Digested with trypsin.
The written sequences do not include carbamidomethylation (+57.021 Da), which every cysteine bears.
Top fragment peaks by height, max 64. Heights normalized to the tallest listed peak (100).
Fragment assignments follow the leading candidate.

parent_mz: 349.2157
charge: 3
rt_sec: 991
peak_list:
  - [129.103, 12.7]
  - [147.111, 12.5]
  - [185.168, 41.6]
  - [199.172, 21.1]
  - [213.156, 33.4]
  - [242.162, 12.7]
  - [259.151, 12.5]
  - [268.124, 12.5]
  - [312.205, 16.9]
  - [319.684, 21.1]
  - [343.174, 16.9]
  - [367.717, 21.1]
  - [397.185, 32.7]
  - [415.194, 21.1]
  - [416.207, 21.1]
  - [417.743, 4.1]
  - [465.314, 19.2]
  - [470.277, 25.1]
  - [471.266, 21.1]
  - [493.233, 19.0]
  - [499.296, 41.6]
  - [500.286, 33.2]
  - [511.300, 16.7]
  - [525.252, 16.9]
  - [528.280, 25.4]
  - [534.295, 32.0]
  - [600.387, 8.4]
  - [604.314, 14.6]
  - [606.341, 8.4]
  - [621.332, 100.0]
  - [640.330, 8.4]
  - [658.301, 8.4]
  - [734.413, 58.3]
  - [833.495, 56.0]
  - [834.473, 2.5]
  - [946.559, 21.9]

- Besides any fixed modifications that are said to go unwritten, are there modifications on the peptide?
  Nope.

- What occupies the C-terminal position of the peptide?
  It is lysine (K).

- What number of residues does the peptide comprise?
  10 residues in total.

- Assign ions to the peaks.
  147.111  y1
534.295  y5
621.332  y6
734.413  y7
367.717  y7(2+)
833.495  y8
946.559  y9
213.156  b2
129.103  y1-H2O
604.314  y6-NH3
185.168  a2

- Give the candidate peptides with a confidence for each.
  VLVLSSGSRK, probability 99%

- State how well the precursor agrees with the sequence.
  Error in ppm: -3.7 (calculated m/z 349.2170).

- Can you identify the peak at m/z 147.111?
  The peak at m/z 147.111 is the ion y1, which here means the last residue (K), charge 1+.

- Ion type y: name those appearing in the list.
  y1, y5, y6, y7, y8 and y9.